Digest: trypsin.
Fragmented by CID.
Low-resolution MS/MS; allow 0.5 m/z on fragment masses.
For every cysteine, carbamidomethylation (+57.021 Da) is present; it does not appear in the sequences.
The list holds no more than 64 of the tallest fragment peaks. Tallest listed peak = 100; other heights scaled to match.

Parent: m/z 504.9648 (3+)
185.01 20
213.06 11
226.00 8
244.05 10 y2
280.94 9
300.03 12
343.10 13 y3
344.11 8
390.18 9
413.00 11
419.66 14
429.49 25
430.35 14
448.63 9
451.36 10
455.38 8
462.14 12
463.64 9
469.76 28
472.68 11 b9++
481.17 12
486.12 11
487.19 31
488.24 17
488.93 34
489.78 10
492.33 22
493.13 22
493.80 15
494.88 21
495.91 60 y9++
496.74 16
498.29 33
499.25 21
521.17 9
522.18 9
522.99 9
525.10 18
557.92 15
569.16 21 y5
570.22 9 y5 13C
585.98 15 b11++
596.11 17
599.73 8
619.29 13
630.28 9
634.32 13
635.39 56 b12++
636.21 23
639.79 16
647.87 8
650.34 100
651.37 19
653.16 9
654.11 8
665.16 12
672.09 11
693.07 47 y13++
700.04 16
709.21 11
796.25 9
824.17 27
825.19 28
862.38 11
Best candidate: KPEAPPPKVPEVPK - good
Monoisotopic mass: 1511.8712 Da
Share of listed intensity explained: 21%
Bonds covered: 5 of 13
Order taken from the database: P2-P5, P6-V9, P10-E11, P13-K14